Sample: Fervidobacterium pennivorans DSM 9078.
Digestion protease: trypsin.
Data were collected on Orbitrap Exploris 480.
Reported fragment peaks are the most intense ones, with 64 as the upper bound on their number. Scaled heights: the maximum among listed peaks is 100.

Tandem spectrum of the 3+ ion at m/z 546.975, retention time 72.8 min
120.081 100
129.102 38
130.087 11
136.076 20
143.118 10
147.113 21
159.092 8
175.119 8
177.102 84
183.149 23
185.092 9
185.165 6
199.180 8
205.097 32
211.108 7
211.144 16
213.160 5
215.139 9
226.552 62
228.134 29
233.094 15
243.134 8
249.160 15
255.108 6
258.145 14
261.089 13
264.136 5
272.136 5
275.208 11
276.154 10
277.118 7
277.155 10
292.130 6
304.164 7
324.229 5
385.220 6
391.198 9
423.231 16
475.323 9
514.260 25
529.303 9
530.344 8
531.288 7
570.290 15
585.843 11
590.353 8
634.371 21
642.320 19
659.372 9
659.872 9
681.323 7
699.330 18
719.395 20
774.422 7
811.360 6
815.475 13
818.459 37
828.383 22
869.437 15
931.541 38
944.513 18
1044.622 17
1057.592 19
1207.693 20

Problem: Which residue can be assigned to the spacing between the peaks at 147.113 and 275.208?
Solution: Peak-to-peak difference 128.095; matches lysine (K), residue mass 128.095.

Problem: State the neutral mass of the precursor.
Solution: The m/z less the proton mass (1.00728), all multiplied by 3, is 1637.903 Da.

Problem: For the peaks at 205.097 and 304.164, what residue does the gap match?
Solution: Taking the difference yields 99.067, in agreement with valine (V), residue mass 99.068.

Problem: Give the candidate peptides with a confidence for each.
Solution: GFVQYIIVEDSIKK
Posterior probability: 0.99

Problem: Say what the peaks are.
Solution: 147.113 y1; 275.208 y2; 475.323 y4; 590.353 y5; 719.395 y6; 818.459 y7; 931.541 y8; 1044.622 y9; 1207.693 y10; 205.097 b2; 304.164 b3; 129.102 y1-H2O; 130.087 y1-NH3; 659.372 y11-H2O²⁺; 659.872 y11-NH3²⁺; 177.102 a2; 185.165 int(IV-CO); 213.160 int(IV); 228.134 int(VQ); 249.160 int(YI-CO); 264.136 int(QY-CO); 277.155 int(YI); 292.130 int(QY); 391.198 int(VQY); 120.081 imm F; 136.076 imm Y
Further peaks fit a co-eluting peptide: DRIEQEGLEFFEK [z=3] - 272.136 b2; 276.154 y2; 385.220 b3; 514.260 b4; 570.290 y4; 642.320 b5; 699.330 y5; 828.383 b7; 869.437 y7